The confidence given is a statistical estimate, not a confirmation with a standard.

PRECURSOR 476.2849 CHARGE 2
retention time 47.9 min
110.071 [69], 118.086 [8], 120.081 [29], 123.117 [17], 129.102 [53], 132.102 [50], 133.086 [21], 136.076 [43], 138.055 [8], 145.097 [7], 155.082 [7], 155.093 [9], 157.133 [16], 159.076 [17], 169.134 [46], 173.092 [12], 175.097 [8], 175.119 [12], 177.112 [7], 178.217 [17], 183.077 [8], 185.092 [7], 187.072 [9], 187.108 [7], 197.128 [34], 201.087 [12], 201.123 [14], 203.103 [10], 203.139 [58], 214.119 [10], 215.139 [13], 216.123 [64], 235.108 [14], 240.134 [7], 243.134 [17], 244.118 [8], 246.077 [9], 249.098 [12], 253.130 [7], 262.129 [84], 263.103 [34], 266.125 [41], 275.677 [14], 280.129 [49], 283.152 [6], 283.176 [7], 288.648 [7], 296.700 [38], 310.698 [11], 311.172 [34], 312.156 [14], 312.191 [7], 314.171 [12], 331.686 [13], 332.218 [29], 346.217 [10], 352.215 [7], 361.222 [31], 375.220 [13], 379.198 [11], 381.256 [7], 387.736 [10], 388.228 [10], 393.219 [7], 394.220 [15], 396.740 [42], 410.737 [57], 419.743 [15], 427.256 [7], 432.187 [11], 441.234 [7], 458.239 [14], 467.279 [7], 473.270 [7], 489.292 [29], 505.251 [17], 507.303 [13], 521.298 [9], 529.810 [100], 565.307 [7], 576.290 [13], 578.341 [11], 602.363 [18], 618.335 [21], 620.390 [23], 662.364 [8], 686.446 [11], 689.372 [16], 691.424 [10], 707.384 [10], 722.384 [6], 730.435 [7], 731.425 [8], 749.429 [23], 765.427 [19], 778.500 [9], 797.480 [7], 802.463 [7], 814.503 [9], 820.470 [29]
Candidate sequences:
  HQKLLEAI (0.99)
Mass error: +0.3 ppm
Matched intensity: 27%
Bond coverage: 7 of 7
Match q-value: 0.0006
Order not fixed by the main ion series: none
Matched peaks:
mz,ion
132.10,y(1)
203.14,y(2)
686.45,y(6)
814.50,y(7)
266.13,b(2)
394.22,b(3)
507.30,b(4)
620.39,b(5)
310.70,b(5)(2+)
749.43,b(6)
375.22,b(6)(2+)
820.47,b(7)
410.74,b(7)(2+)
314.17,y(3)-H2O
427.26,y(4)-H2O
797.48,y(7)-NH3
249.10,b(2)-NH3
489.29,b(4)-H2O
731.43,b(6)-H2O
802.46,b(7)-H2O
467.28,prec-H2O(2+)
110.07,imm. H

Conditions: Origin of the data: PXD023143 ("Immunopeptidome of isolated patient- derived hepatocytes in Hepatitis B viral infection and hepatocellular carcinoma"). The sample was prepared from Homo sapiens. The sample: extract: HLA-I bound peptides (immunoprecipitation). Digestion protocol: none (no protease). The peptide ions were fragmented by HCD; the mass spectrometer was Orbitrap Fusion Lumos.